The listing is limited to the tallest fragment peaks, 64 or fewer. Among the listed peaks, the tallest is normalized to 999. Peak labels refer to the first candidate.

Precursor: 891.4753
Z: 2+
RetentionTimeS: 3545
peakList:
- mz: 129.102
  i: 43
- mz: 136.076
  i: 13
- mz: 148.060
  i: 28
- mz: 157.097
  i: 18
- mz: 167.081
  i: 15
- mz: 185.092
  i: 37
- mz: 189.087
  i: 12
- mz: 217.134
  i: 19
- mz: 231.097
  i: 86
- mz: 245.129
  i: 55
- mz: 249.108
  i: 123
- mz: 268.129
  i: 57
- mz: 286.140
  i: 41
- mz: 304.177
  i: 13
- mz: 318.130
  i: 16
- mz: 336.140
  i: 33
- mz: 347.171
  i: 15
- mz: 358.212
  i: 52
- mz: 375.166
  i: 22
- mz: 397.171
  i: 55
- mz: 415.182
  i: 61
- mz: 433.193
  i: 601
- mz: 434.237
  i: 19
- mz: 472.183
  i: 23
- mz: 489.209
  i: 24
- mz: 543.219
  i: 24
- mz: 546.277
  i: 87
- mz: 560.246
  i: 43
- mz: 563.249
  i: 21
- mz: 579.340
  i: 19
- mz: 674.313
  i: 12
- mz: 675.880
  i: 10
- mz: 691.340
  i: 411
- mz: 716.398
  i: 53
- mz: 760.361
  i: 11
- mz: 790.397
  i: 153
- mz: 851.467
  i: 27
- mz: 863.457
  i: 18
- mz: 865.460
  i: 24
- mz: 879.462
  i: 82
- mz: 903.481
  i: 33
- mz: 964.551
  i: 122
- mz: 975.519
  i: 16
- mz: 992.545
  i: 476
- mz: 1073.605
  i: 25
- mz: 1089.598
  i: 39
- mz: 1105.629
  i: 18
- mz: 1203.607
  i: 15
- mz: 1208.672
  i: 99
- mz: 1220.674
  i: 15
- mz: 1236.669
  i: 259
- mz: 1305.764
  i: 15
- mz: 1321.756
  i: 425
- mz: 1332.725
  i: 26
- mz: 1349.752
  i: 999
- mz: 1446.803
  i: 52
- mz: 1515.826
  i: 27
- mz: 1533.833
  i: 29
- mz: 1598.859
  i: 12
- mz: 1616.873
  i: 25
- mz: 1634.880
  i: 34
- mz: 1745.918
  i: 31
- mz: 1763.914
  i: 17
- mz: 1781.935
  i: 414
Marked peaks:
1349.752	b10
433.193	y4
992.545	b7
1321.756	a10
1781.935	precursor
1236.669	b9
790.397	y7
249.108	y2
964.551	a7
1208.672	a9
546.277	y5
231.097	y2-H2O
879.462	b6
415.182	y4-H2O
268.129	PST-H2O internal
245.129	PF internal
716.398	b5
358.212	LPF internal
1446.803	b11
286.140	PST internal
1089.598	b8
185.092	PS internal
1634.880	b13
903.481	y8
336.140	y3
1533.833	b12
148.060	y1
1515.826	b12-H2O
851.467	a6
1332.725	b10-NH3
1616.873	b13-H2O
217.134	PF-CO internal
579.340	b4
157.097	PS-CO internal
318.130	y3-H2O
975.519	b7-NH3
167.081	PS-H2O internal
1203.607	y10
136.076	immonium Y
304.177	b2
189.087	ST internal
Putative peptide: FRKFHYLPFLPSTE, near certain, 98%
Formula: C88H124N20O20
Theoretical neutral mass: 1780.9301 Da
Share of listed intensity explained: 84%
Cleavages seen: 11 of 13
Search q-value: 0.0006
Protein match: HLA class II histocompatibility antigen, DR alpha chain (HLA-DRA, P01903)
Species: Homo sapiens
Neutral mass: 1780.936 Da
Residues whose order the peaks leave open: F1-R2, K3-F4

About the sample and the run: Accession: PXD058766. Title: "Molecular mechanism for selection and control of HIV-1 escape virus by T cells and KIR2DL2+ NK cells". The study covers Homo sapiens and Human immunodeficiency virus 1. Enzyme field: none; sample not digested. MS used: Q Exactive HF.